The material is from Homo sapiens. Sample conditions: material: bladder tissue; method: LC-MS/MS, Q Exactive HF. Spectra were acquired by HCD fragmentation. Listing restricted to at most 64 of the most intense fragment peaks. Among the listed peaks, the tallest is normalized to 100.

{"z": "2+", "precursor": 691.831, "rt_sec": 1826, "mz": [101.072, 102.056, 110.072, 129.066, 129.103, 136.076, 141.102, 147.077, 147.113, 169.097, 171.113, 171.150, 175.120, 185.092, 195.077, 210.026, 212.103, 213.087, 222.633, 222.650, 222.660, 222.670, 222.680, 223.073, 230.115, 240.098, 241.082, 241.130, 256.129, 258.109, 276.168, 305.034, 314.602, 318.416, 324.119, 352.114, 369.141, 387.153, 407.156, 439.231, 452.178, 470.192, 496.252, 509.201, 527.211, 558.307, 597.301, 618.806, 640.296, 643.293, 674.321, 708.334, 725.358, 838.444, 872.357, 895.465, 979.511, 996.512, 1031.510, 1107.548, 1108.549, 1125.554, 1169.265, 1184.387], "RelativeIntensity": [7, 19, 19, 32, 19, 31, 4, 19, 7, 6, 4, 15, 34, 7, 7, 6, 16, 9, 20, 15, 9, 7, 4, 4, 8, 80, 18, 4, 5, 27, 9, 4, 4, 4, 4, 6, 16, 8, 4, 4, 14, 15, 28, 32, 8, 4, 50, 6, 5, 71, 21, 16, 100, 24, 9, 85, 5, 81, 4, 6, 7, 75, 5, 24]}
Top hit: EQETGIQTGYTR [99%]
PTMs: none
Elemental formula: C57H91N17O23
Theoretical neutral mass: 1381.6474 Da
Share of listed intensity explained: 63%
Bond coverage: 10 of 11
Protein match: Pyruvate dehydrogenase phosphatase regulatory subunit, mitochondrial (PDPR, Q8NCN5)
Location: 113-124
Protein's organism: Homo sapiens
Observed mass: 1381.647 Da
Residues whose order the peaks leave open: E1-Q2
Annotated peaks: {"immonium Q": 101.072, "a1": 102.056, "immonium Y": 136.076, "internal-GI": 171.113, "y1": 175.120, "a2": 230.115, "b2-18": 240.098, "b2-17": 241.082, "b2": 258.109, "y2": 276.168, "b3-18": 369.141, "b3": 387.153, "y3": 439.231, "b4-18": 470.192, "y4": 496.252, "b5-18": 527.211, "y5": 597.301, "b6-18": 640.296, "y6-17": 708.334, "y6": 725.358, "y7": 838.444, "y8": 895.465, "y9": 996.512, "y10-18": 1107.548, "y10-18 isotope": 1108.549, "y10": 1125.554}